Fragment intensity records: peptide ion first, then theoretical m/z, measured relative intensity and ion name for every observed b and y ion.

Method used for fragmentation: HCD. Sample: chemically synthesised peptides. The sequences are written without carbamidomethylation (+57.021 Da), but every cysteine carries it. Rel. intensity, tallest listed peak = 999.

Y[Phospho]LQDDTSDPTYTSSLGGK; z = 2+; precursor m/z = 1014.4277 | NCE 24
147.113[30] [y1]
261.156[360] [y3]
357.121[200] [b2]
374.240[50] [y4]
461.272[100] [y5]
485.180[220] [b3]
548.304[200] [y6]
600.207[110] [b4]
649.352[370] [y7]
715.233[160] [b5]
812.415[230] [y8]
816.281[200] [b6]
836.371[360] [y16++]
1010.515[999] [y10]
1018.340[290] [b8]
1125.542[280] [y11]
1212.574[250] [y12]
1216.441[70] [b10]
1313.622[220] [y13]
1428.649[150] [y14]
1543.676[230] [y15]

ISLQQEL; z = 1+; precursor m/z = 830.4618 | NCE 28
132.102[375] [y1]
201.123[522] [b2]
314.207[193] [b3]
389.203[693] [y3]
442.266[659] [b4]
517.262[318] [y4]
570.325[568] [b5]
630.346[250] [y5]
699.367[999] [b6]
717.378[170] [y6]

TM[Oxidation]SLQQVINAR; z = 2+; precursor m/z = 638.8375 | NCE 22
175.119[130] [y1]
246.156[180] [y2]
249.090[909] [b2]
336.122[230] [b3]
360.199[589] [y3]
414.738[20] [y7++]
449.206[280] [b4]
471.280[10] [y8++]
473.283[639] [y4]
514.796[40] [y9++]
572.352[350] [y5]
577.265[240] [b5]
588.314[110] [y10++]
700.410[579] [y6]
705.324[140] [b6]
804.392[240] [b7]
828.469[789] [y7]
917.476[180] [b8]
941.553[190] [y8]
1028.585[999] [y9]
1031.519[40] [b9]
1102.556[40] [b10]

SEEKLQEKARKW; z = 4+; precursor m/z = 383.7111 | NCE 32
205.097[120] [y1]
217.082[250] [b2]
280.669[60] [y4++]
333.192[90] [y2]
344.716[150] [y5++]
396.240[130] [y9+++]
409.238[120] [y6++]
439.254[40] [y10+++]
473.267[220] [y7++]
482.268[280] [y11+++]
489.293[160] [y3]
529.809[779] [y8++]
560.330[999] [y4]
593.856[250] [y9++]
658.378[40] [y10++]
688.425[410] [y5]
817.468[450] [y6]
945.526[150] [y7]
1058.611[50] [y8]